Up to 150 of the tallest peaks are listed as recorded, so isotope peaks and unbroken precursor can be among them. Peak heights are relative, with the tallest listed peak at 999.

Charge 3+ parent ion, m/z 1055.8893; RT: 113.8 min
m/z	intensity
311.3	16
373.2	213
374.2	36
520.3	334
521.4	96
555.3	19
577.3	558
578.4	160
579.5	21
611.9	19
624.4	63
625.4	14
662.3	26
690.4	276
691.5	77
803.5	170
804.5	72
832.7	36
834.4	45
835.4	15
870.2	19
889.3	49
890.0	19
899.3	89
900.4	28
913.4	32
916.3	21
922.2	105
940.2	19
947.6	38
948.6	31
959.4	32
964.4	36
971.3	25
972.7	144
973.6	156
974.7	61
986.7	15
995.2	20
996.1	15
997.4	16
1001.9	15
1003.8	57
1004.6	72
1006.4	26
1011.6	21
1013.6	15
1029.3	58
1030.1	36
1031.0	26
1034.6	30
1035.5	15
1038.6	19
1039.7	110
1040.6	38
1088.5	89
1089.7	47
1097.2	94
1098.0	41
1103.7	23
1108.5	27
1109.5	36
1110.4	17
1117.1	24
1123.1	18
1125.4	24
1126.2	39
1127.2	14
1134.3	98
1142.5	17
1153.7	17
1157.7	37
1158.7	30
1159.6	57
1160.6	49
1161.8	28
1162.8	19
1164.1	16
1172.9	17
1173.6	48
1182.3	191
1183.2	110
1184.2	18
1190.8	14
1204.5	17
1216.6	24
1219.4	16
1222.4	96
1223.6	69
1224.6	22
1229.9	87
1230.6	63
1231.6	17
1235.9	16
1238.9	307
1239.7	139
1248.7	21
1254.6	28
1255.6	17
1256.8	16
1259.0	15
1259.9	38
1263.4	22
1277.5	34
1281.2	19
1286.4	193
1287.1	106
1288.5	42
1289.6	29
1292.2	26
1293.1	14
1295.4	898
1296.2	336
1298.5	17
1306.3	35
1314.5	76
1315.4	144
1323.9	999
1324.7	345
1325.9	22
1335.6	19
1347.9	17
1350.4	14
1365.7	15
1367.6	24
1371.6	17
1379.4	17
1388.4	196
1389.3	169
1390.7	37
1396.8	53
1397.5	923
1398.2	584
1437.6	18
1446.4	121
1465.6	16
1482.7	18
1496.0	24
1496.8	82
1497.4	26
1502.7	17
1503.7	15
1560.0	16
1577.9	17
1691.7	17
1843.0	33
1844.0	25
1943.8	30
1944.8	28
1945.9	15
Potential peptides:
* M[Oxidation]GAPPKSDVPIITPNELTEADGLLLGFPTR (confidence 95%)
Mods: oxidation on M1
Formula: C141H229N35O45S
Calculated monoisotopic mass: 3164.6428 Da
Matched intensity: 60%
Bonds covered: 13 of 29
From protein: NAD(P)H dehydrogenase (quinone) (KIW84_072770, A0A9D4VPG2)
Location: 53-82
Taxon: Pisum sativum
Stretches of unproven order: M1-V9, P10-I11, P14-E16, L17-E19, G22-L23, P28-R30
Assigned peaks: {"373.2": "y3", "520.3": "y4", "577.3": "y5", "690.4": "y6", "803.5": "y7", "973.6": "y9", "1088.5": "y10", "1159.6": "y11", "1843.0": "y17", "922.2": "y17^2", "972.7": "y18^2", "1029.3": "y19^2", "1134.3": "y21^2", "899.3": "b9", "1109.5": "b11", "662.3": "b13^2", "832.7": "b16^2", "1039.7": "b20^2", "1097.2": "b21^2", "1182.3": "b23^2", "1238.9": "b24^2", "1295.4": "b25^2", "1323.9": "b26^2", "1229.9": "b24-H2O^2", "1286.4": "b25-H2O^2", "1388.4": "b27-H2O^2 or y26-H2O^2", "1397.5": "y26^2 or b27^2", "374.2": "y3 isotope", "521.4": "y4 isotope", "578.4": "y5 isotope", "691.5": "y6 isotope", "804.5": "y7 isotope", "900.4": "b9 isotope", "974.7": "y9 isotope", "1089.7": "y10 isotope", "1110.4": "b11 isotope", "1160.6": "y11 isotope", "1844.0": "y17 isotope"}

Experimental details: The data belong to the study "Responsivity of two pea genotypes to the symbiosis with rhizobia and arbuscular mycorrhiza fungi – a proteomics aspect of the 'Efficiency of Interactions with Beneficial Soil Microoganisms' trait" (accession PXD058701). The sample is from Lathyrus oleraceus. Sample conditions: strain: k-3358 (low responsive); material: root; treatment: non-inoculated control; time: 4 weeks growth; medium: non-sterile soil. Digestion of the proteins employed trypsin. Instrument and fragmentation method: LTQ Orbitrap, CID. Low-resolution MS/MS; allow 0.5 m/z on fragment masses.